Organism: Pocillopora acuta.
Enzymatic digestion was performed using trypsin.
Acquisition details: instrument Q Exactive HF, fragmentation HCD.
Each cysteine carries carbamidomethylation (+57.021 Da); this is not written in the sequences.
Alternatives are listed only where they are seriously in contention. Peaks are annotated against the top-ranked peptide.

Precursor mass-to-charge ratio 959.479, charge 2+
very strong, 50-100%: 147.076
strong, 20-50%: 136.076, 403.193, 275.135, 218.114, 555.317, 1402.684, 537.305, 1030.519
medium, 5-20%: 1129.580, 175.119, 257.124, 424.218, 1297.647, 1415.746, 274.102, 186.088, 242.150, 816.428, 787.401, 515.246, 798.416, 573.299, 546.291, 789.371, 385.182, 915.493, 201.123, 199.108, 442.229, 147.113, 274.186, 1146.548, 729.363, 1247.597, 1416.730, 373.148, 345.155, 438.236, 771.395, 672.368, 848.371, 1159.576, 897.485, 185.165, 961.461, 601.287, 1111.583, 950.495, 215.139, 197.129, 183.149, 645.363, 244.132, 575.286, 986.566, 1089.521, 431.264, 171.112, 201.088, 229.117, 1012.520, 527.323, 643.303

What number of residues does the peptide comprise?
It has 20 residues.

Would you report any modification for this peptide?
No, nothing to report.

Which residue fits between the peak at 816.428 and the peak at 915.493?
The interval measures 99.065 and matches valine (V), residue mass 99.068.

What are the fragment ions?
147.076 y(1) +Q, 218.114 y(2) +A, 275.135 y(3) +G, 403.193 y(4) +Q, 789.371 y(8), 244.132 b(3) +VGS, 442.229 b(5) +PT, 555.317 b(6) +I, 816.428 b(9) +GGF, 915.493 b(10) +V, 1030.519 b(11) +D, 1129.580 b(12) +V, 1402.684 b(15) +TGD, 201.088 y(2)-NH3, 257.124 y(3)-H2O, 385.182 y(4)-H2O, 424.218 b(5)-H2O, 537.305 b(6)-H2O, 798.416 b(9)-H2O, 897.485 b(10)-H2O, 1111.583 b(12)-H2O, 171.112 int. IG, 186.088 int. QG, 197.129 int. TI-H2O, 199.108 int. PT, 201.123 int. VT, 215.139 int. TI, 229.117 int. DL, 242.150 int. LQ, 274.102 int. TGD, 573.299 int. PTIGGF

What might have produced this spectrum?
VGSPTIGGFVDVTGDLQGAQ
Reliability: confident, 99%
Runners-up: none

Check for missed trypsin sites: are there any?
Zero missed sites.

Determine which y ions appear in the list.
y1, y2, y3, y4 and y8.